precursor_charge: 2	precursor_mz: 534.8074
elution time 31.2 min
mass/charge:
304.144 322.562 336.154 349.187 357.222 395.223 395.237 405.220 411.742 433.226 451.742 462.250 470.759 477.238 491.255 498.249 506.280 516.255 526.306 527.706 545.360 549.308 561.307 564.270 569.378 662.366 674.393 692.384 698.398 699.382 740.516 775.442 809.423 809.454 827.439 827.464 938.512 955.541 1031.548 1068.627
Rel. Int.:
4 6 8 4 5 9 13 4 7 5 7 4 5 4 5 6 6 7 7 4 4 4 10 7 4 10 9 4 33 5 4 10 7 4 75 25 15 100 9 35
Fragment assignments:
955.541,y8
827.439,y7
1068.627,p
698.398,y6
938.512,y8-NH3
775.442,b7
395.223,y3
674.393,b6
526.306,p-NH3++
809.423,y7-H2O
405.220,y7-H2O++
Leading candidate: IKEGFVTFK (near certain, 99%)
Chemical formula: C52H81N11O13; Theoretical neutral mass: 1067.6015 Da; Precursor mass error: -1.2 ppm; Backbone bonds with an ion: 5 of 8; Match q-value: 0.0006; Observed mass: 1067.600 Da; Stretches of unproven order: G4-V6, F8-K9

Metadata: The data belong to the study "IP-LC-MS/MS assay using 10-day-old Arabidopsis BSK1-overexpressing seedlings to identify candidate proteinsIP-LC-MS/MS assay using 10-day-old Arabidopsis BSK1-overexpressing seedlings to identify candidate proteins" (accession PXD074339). The sample comes from Arabidopsis thaliana. The study seeks proteins that interact with the kinase BSK1 in Arabidopsis. Protein cleavage by trypsin. MS2 spectra: CID, acquired on timsTOF Pro.